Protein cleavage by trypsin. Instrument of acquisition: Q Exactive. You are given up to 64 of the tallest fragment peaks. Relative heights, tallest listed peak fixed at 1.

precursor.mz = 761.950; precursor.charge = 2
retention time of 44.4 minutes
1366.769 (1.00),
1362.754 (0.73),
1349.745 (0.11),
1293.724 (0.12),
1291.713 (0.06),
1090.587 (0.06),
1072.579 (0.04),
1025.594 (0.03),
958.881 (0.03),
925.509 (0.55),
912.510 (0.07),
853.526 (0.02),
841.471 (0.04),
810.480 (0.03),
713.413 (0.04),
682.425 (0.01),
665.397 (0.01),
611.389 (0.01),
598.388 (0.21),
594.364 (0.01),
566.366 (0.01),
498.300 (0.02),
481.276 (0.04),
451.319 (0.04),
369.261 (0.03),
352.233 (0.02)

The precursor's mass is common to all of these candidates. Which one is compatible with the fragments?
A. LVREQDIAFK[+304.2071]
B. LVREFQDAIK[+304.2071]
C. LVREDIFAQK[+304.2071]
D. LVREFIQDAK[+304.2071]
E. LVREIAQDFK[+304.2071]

LVREIAQDFK[+304.2071] (E).

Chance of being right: 99%
Assignments: 925.509 is b8, 598.388 is y2, 912.510 is y5, 451.319 is y1, 841.471 is y4, 1072.579 is b9, 481.276 is b4-NH3, 713.413 is y3, 810.480 is b7, 369.261 is b3, 1025.594 is y6, 498.300 is b4, 352.233 is b3-NH3, 594.364 is b5-NH3, 682.425 is b6, 665.397 is b6-NH3, 611.389 is b5